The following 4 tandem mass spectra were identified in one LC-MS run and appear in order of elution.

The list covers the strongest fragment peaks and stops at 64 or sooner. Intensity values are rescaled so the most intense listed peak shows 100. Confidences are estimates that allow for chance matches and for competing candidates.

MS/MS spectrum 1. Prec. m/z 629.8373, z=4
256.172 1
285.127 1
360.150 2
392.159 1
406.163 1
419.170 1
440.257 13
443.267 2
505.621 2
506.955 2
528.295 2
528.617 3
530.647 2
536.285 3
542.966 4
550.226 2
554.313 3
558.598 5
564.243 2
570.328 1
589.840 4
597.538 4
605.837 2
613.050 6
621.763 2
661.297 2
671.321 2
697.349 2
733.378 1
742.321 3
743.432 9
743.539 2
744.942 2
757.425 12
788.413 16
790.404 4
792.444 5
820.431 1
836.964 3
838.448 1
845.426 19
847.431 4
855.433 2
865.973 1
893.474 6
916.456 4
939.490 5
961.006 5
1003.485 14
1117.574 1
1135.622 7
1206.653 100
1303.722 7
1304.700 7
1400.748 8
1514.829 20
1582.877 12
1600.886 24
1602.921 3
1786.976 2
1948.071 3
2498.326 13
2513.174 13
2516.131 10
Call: REEAPSLRPVAPPISAGGYQPRPA, 0.90
Chemical formula: C111H178N34O33
Theoretical neutral mass: 2515.3296 Da
Precursor error: -3.8 ppm
Explained intensity: 59%
Observed mass: 2515.320 Da
Peaks accounted for:
440.257  y4
757.425  b14^2
788.413  y7
792.444  b15-17^2
845.426  y8
893.474  b18^2
916.456  y9
939.490  b8
1003.485  y10
1135.622  b10
1206.653  b11
1303.722  b12
1400.748  b13
1582.877  b15-18
1600.886  b15

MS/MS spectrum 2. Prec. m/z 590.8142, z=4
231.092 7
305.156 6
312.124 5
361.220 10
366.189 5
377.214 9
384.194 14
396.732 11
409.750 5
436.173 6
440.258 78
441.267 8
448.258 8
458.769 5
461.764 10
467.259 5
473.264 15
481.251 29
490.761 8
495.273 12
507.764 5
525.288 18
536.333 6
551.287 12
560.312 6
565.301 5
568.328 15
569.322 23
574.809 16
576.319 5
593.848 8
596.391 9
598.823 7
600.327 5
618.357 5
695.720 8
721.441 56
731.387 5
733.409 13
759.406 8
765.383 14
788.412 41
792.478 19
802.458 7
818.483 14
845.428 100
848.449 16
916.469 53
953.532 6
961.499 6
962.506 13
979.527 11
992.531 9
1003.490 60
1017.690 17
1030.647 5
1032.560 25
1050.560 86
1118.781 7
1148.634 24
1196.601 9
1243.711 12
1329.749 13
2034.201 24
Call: EEAPSLRPVAPPISAGGYQPRPA, 0.90
Chemical formula: C105H166N30O32
Theoretical neutral mass: 2359.2284 Da
Precursor error: -0.3 ppm
Explained intensity: 53%
Observed mass: 2359.228 Da
Peaks accounted for:
312.124  b3-18
366.189  y6^2
440.258  y4
481.251  b9-18^2
551.287  y5-17
565.301  b11-18^2
568.328  y5
731.387  y6
765.383  b7-18
788.412  y7
845.428  y8
916.469  y9
961.499  b9-18
962.506  b9-17
979.527  b9
1003.490  y10
1032.560  b10-18
1050.560  b10
1196.601  y12-17

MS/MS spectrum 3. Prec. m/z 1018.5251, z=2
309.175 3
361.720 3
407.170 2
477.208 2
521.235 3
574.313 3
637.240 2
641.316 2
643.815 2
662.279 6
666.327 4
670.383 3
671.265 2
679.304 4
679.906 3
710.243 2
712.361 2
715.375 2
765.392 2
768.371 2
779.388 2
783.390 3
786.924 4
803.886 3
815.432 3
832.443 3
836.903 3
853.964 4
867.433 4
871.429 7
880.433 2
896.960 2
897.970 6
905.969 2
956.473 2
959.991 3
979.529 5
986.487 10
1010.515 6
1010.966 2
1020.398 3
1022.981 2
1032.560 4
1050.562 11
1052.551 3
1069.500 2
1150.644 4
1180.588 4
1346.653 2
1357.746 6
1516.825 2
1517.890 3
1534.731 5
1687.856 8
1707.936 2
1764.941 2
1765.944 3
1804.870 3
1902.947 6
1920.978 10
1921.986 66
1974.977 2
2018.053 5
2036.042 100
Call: EEAPSLRPVAPPISAGGYQP, 0.99
Chemical formula: C91H142N24O29
Theoretical neutral mass: 2035.0375 Da
Precursor error: -0.9 ppm
Explained intensity: 50%
Observed mass: 2035.036 Da
Peaks accounted for:
521.235  y5
574.313  b11^2
662.279  y7-17
670.383  b13-18^2
679.304  y7
765.392  b7-18
783.390  b7
786.924  b16^2
815.432  b17^2
853.964  y17^2
871.429  y9-18
896.960  b18^2
979.529  b9
986.487  y10
1032.560  b10-18
1050.562  b10
1357.746  b13
1902.947  b19-18
1920.978  b19
2036.042  prec

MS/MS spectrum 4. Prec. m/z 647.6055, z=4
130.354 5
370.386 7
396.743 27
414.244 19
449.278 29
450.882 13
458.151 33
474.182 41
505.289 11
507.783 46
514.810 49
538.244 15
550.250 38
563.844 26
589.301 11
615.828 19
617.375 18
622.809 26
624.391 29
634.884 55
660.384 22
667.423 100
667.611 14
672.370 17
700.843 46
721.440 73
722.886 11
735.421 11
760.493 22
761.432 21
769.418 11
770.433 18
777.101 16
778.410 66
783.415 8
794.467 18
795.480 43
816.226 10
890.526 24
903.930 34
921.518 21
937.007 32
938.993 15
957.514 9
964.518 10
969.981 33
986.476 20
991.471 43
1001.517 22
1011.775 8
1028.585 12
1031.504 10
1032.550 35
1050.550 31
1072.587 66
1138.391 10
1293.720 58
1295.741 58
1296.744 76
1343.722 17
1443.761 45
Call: EEAPSLRPVAPPISAGGYQPRPAKV, 0.90
Chemical formula: C116H187N33O34
Theoretical neutral mass: 2586.3918 Da
Precursor error: +0.4 ppm
Explained intensity: 26%
Observed mass: 2586.393 Da
Peaks accounted for:
615.828  y12^2
667.423  y6
672.370  y13^2
722.886  b14^2
769.418  y15^2
777.101  y23^3
778.410  b16-17^2
795.480  y7
1028.585  y20-18^2
1032.550  b10-18
1050.550  b10
1072.587  y10
1343.722  y13

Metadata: Organism of origin: Sus scrofa domesticus. Sample conditions: material: wound fluid from dressing; time: 24 hours post infection (day 1); extract: endogenous peptides (30 kDa filtrate). For digestion, trypsin was used. Note that the instrument was timsTOF HT.